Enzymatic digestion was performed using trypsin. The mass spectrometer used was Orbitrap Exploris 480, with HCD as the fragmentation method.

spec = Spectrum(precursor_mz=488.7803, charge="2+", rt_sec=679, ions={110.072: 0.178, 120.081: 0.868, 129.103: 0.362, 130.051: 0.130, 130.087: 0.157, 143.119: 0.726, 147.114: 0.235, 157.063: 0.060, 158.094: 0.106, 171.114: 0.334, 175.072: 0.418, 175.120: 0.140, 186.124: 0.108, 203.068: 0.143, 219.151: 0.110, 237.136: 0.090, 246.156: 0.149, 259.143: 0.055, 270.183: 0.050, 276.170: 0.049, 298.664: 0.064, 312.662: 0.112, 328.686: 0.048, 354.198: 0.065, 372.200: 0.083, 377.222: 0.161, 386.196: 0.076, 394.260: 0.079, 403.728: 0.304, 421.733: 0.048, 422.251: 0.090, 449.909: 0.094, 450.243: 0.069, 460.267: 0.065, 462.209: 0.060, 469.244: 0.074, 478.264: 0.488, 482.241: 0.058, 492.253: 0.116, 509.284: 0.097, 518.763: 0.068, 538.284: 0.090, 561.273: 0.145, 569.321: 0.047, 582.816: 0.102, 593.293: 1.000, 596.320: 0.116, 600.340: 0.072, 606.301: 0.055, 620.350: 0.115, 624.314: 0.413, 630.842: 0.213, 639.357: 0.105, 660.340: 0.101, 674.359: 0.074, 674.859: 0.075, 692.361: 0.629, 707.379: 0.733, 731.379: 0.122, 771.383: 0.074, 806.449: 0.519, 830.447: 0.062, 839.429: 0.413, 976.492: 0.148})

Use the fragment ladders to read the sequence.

Precursor record: m/z 488.7803 | charge 2+ | neutral mass 975.546 Da.

y series, read from the C-terminus, starting from water plus a proton (19.018):
y1 147.114: +128.096 = K
y3 377.222: +230.108 = a gap that could be E + T, or M + V
y4 492.253: +115.031 = D
y5 620.350: +128.097 = K
y6 707.379: +87.029 = S
y7 806.449: +99.070 = V
From the last y ion up to MH+: 170.10 = a gap that could be A + V, or G + L/I

Starting from a proton (1.007), the b series reads from the N-terminus:
b2 171.114: +170.107 = a gap that could be A + V, or G + L/I
b3 270.183: +99.069 = V
b ion 600.340: +330.157 = a gap that this step does not resolve
b ion 731.379: +131.039 = M
b ion 830.447: +99.068 = V
Last b ion to MH+ minus water: 128.10 = K

Partial sequence: (170.107 Da)VSKDMVK.

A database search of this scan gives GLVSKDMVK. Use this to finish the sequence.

The gap of 170.107 is GL, calculated 170.106.
Total: 975.542 Da calculated, 975.546 Da from the precursor.

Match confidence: 99%
Peak labels: y1-H2O at 129.10; y1-NH3 at 130.09; a2 at 143.12; y1 at 147.11; b2 at 171.11; b3 at 270.18; y6^2 at 354.20; y3 at 377.22; y7^2 at 403.73; y8^2 at 460.27; y4 at 492.25; b6 at 600.34; y5 at 620.35; y6 at 707.38; b7 at 731.38; y7 at 806.45; b8 at 830.45
Probable second peptide in the scan: DSGKVHFVDTTTR, charge 3, m/z 488.25; its peaks: y1 at 175.12; b2 at 203.07; y2 at 276.17; y4 at 478.26; y5 at 593.29; b6 at 624.31; y6 at 692.36; b7 at 771.38; y7 at 839.43; y8 at 976.49